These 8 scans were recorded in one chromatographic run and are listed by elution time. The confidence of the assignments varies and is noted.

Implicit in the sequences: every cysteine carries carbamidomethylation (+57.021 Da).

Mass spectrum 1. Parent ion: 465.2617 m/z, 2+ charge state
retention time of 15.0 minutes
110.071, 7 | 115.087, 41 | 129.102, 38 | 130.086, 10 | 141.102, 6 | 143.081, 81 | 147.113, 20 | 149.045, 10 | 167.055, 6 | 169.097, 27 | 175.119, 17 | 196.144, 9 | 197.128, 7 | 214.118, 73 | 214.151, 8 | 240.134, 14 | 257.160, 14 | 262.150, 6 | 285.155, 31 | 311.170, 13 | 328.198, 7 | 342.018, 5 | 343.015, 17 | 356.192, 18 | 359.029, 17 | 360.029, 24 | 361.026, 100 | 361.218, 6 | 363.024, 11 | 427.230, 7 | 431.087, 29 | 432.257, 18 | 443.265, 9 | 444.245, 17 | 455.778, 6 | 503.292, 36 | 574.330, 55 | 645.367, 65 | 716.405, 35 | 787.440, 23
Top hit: AAAAAAAREK
Match confidence: firm, 99%
Mods: none; Neutral mass: 928.509 Da
Ion assignments: 115.087: a2, 129.102: y1-H2O, 130.086: y1-NH3, 143.081: b2, 147.113: y1, 214.118: b3, 257.160: a4, 285.155: b4, 328.198: a5, 356.192: b5, 427.230: b6, 432.257: y3, 503.292: y4, 574.330: y5, 645.367: y6, 716.405: y7, 787.440: y8

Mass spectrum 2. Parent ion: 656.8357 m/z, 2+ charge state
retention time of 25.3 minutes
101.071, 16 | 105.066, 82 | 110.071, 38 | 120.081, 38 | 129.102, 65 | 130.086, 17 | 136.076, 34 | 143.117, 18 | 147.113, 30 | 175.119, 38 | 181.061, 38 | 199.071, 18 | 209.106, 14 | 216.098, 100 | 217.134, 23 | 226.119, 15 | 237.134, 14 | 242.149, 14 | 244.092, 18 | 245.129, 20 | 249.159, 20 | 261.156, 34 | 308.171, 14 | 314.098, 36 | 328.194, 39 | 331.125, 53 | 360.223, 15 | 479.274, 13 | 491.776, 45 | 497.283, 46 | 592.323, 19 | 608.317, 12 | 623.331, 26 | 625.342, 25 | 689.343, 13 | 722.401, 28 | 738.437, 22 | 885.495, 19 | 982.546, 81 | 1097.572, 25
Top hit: SQDPFLQHVNK
Match confidence: firm, 99%
Mods: none; Taxon: Homo sapiens; Neutral mass: 1311.657 Da
Ion assignments: 101.071: Q immonium, 110.071: H immonium, 120.081: F immonium, 129.102: y1-H2O, 130.086: y1-NH3, 147.113: y1, 199.071: b2-NH3, 216.098: b2, 217.134: int. PF-CO, 237.134: int. HV, 242.149: int. LQ, 244.092: int. QD, 245.129: int. PF, 261.156: y2, 314.098: b3-NH3, 331.125: b3, 360.223: y3, 479.274: y4-H2O, 491.776: y8^2, 497.283: y4, 608.317: y5-NH3, 623.331: int. PFLQH, 625.342: y5, 722.401: int. PFLQHV, 885.495: y7, 982.546: y8, 1097.572: y9

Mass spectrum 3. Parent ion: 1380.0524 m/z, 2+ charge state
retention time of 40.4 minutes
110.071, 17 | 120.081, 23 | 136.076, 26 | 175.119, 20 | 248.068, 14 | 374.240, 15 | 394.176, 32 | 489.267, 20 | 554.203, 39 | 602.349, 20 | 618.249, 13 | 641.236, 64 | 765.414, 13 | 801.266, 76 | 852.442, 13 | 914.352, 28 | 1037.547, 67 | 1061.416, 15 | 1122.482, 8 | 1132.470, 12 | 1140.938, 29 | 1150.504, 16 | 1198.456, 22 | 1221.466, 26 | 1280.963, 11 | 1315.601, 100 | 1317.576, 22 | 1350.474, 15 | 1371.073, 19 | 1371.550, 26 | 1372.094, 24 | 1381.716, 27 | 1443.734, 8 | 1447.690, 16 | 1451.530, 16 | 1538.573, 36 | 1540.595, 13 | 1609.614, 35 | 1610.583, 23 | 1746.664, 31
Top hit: VTYN(deam)NFSWHASTECFLCSCCSK
Match confidence: fair, 80%
Alternative assignments: VTYNN(deam)FSWHASTECFLCSCCSK (speculative, 15%)
Positional isomers that this scan does not fully resolve.
Taxon: Homo sapiens; Neutral mass: 2758.090 Da
Ion assignments for the leading candidate: 110.071: H immonium, 120.081: F immonium, 136.076: Y immonium, 248.068: int. CS, 394.176: y3, 554.203: y4, 641.236: y5, 801.266: y6, 914.352: y7, 1061.416: y8, 1132.470: b9-H2O, 1140.938: y18^2, 1150.504: b9, 1198.456: y19^2, 1221.466: y9, 1350.474: y10, 1371.073: precursor-H2O^2, 1371.550: precursor-NH3^2, 1451.530: y11, 1538.573: y12, 1609.614: y13, 1746.664: y14

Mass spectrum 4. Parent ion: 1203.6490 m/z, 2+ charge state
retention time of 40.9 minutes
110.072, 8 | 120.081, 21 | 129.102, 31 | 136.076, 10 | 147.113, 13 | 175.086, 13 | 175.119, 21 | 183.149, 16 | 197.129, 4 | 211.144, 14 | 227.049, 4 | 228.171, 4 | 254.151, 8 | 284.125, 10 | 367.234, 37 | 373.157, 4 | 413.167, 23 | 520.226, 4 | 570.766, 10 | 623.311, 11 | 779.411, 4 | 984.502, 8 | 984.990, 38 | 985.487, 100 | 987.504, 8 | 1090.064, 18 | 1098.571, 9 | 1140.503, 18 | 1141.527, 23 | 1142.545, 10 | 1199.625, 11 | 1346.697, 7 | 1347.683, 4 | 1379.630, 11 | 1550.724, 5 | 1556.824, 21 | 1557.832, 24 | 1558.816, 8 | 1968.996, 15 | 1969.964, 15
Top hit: VKPLPGEEPLFTIPHTQEAFR
Match confidence: good, 90%
Mods: none; Taxon: Homo sapiens; Neutral mass: 2405.283 Da
Ion assignments: 110.072: H immonium, 120.081: F immonium, 175.119: y1, 211.144: b2-NH3, 228.171: b2, 284.125: int. PGE, 413.167: int. PGEE, 984.990: y17^2, 985.487: y8, 1090.064: y19^2, 1098.571: y9, 1199.625: y10, 1346.697: y11, 1556.824: y13, 1557.832: y13 iso1, 1968.996: y17

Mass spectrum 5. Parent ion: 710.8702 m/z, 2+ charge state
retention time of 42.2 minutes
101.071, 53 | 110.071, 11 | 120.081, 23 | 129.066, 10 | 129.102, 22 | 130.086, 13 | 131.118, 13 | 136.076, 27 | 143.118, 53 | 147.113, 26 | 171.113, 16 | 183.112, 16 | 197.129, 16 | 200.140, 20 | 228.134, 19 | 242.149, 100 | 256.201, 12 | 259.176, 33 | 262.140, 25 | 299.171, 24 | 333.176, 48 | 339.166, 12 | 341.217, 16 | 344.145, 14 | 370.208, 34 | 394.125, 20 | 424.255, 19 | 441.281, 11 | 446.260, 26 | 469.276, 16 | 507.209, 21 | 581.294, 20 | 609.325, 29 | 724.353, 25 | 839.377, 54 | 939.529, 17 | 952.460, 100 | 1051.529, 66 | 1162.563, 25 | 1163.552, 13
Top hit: AGLQVLN(deam)DYLADK
Match confidence: firm, 99%
Mods: deamidation on N7; Taxon: Homo sapiens; Neutral mass: 1419.726 Da
Ion assignments: 101.071: a2, 129.066: b2, 129.102: y1-H2O, 130.086: y1-NH3, 136.076: Y immonium, 143.118: int. GL-CO, 147.113: y1, 171.113: int. GL, 200.140: int. QV-CO, 228.134: int. QV, 242.149: b3, 262.140: y2, 299.171: int. GLQ, 333.176: y3, 341.217: int. LQV, 344.145: int. LN(deam)D, 370.208: b4, 394.125: int. N(deam)DY, 441.281: a5, 446.260: y4, 469.276: b5, 507.209: int. LN(deam)DY, 581.294: y10-H2O^2, 609.325: y5, 724.353: y6, 839.377: y7, 952.460: y8, 1051.529: y9, 1162.563: y10-NH3

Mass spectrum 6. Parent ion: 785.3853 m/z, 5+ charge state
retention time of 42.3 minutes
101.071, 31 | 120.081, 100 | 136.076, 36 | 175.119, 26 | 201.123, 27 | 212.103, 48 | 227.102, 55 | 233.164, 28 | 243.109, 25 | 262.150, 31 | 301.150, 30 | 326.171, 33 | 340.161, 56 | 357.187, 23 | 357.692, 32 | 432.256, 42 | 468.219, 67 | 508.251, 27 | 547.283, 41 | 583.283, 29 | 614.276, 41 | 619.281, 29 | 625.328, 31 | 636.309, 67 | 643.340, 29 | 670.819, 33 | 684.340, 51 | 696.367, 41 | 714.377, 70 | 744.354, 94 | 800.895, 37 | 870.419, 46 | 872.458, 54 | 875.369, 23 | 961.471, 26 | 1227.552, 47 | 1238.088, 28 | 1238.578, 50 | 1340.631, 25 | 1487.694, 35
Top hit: LSAAATQAVPAPNQQPEVFCNQIFINNEWHDAVSR
Match confidence: good, 90%
Mods: only the fixed ones; Taxon: Homo sapiens; Neutral mass: 3921.890 Da
Ion assignments: 101.071: Q immonium, 120.081: F immonium, 175.119: y1, 201.123: b2, 212.103: int. PN, 227.102: int. PE, 243.109: int. NQ, 262.150: y2, 301.150: int. ATQ, 326.171: int. PEV, 340.161: int. PNQ, 432.256: y4, 468.219: int. PNQQ, 508.251: int. PAPNQ, 547.283: y5, 614.276: y10^2, 625.328: b7-H2O, 636.309: int. PAPNQQ, 643.340: b7, 670.819: y11^2, 684.340: y6, 696.367: b8-H2O, 714.377: b8, 744.354: y12^2, 800.895: y13^2, 870.419: y7, 1227.552: y10, 1238.088: y20^2, 1340.631: y11, 1487.694: y12

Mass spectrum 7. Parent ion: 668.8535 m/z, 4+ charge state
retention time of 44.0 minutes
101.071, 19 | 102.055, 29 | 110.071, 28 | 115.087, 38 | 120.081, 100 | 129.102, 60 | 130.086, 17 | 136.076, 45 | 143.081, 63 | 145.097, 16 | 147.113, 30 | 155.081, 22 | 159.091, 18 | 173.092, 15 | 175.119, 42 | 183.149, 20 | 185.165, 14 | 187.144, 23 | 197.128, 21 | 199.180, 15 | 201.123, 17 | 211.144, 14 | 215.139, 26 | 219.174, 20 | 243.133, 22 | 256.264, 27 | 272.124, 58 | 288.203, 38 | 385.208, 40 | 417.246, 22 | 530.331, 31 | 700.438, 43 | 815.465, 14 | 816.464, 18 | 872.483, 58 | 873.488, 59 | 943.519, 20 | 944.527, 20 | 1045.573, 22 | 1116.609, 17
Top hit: SAEGDSKAAELIANSLATAGDGLIELR
Match confidence: good, 90%
Mods: none; Taxon: Homo sapiens; Neutral mass: 2671.385 Da
Ion assignments: 102.055: E immonium, 175.119: y1, 272.124: int. AAE, 288.203: y2, 385.208: int. AAEL, 417.246: y3, 530.331: y4, 700.438: y6, 815.465: y7, 872.483: y8, 873.488: y8 iso1, 943.519: y9, 944.527: y9 iso1

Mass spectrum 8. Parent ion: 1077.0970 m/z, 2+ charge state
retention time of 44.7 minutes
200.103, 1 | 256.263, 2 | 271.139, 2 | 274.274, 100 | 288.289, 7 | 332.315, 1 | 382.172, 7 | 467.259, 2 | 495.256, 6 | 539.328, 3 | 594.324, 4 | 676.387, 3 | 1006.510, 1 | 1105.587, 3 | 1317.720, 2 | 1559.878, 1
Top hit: (pyro)-QAAQIVLELVVCGLHPAPVR
Match confidence: good, 90%
Mods: cyclisation to pyroglutamate on the N-terminus; Taxon: Homo sapiens; Neutral mass: 2152.179 Da
Ion assignments: 271.139: int. AAQ, 382.172: b4, 467.259: a5, 495.256: b5, 539.328: y5, 594.324: b6, 676.387: y6, 1006.510: y9, 1105.587: y10, 1317.720: y12, 1559.878: y14

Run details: The origin of the sample is Homo sapiens. Recorded for this sample: run type: fraction series; strain: MHCC97H; material: cells; health: hepatocellular carcinoma; method: Q Exactive, data-dependent LC-MS/MS. Dissociation method: HCD.